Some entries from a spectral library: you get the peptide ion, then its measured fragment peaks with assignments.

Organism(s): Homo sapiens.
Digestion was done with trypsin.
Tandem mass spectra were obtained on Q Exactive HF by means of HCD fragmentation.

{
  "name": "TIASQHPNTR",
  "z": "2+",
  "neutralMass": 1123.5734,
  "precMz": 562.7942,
  "mz_array": [92.3490,104.7588,180.6748,184.5458,187.1437,215.1391,231.3988,286.1748,305.1642,420.2104,455.7276,487.2616,501.0193,512.2696,516.0392,542.2883,554.2879,624.3262,752.3835,753.2500,753.3751,839.4089,893.4255,910.4504,1069.9569,1094.2147],
  "intensity_array": [26,5,7,6,100,40,6,12,6,8,53,72,8,11,11,7,10,46,9,11,9,10,8,64,9,8],
  "assignment": ["","","","","a2","b2","","b3","","y7++","y8++","y4","","y9++","","","precursor-NH3++","y5","y6","","","y7","y8-NH3","y8","",""]
}
ID confidence: confident

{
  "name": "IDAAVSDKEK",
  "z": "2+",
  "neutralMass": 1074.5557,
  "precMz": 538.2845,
  "mz_array": [84.0814,86.0971,91.0579,105.0664,129.1024,130.0862,136.0759,147.1127,149.0449,167.0554,168.0555,169.0518,175.1187,181.0604,183.1128,187.0709,199.0711,201.1234,210.0254,216.0979,217.0818,223.0636,224.0642,229.1183,239.0950,241.0918,245.0766,258.1083,281.0515,299.0612,300.1552,301.0592,325.1867,331.1974,343.1961,345.9757,346.9727,357.1760,358.1606,359.0269,360.0288,361.0255,371.1931,402.2330,404.2496,415.0351,416.0361,417.0342,424.2291,481.7434,504.1051,505.1056,564.2546,606.3092,609.2890,618.2843,705.3760,717.3526,776.4136,830.4340,842.4081,847.4507,860.3936,962.4810],
  "intensity_array": [8,100,6,9,18,5,7,10,6,34,8,7,6,7,7,5,6,18,23,9,14,23,5,46,9,5,23,9,5,96,21,80,5,10,4,4,6,6,5,5,9,16,10,4,8,10,19,43,19,14,6,18,4,32,6,10,28,13,18,8,4,33,10,24],
  "assignment": ["K-NH3 immonium","L/I immonium","","","y1-H2O","y1-NH3","","y1","","","","","","","","","","a2","","","","","","b2","","","","internal DAA","","","b3","","","","a4","","","internal DAAV","","","","","b4","","y3","","","","y8++","y9++","","","","y5","","","y6","","y7","","","y8","","y9"]
}
ID confidence: confident